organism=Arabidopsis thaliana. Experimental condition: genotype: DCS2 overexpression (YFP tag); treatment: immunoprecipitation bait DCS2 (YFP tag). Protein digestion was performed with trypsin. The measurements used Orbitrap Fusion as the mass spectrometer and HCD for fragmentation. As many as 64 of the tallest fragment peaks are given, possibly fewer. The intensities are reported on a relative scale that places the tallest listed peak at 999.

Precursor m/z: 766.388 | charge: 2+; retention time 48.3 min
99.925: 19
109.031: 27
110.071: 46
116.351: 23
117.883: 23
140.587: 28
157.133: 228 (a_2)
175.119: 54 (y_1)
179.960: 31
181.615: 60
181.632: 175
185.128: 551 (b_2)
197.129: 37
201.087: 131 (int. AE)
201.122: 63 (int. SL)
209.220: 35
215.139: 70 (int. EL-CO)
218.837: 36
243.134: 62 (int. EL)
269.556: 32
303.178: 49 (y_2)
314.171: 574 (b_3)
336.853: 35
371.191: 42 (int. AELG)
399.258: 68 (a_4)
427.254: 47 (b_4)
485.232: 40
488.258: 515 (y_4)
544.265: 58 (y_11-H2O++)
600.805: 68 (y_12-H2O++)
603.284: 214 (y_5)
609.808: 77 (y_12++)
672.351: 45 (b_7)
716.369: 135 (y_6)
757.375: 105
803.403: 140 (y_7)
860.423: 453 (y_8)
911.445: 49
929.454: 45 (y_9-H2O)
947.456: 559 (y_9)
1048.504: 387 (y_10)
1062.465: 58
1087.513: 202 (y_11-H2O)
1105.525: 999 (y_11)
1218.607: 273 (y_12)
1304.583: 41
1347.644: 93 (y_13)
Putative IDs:
* LAELGTSGSLDGQQR, near certain, 99%
Modifications: none
Explained intensity: 87%
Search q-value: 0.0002
Specificity: one end was not made by the enzyme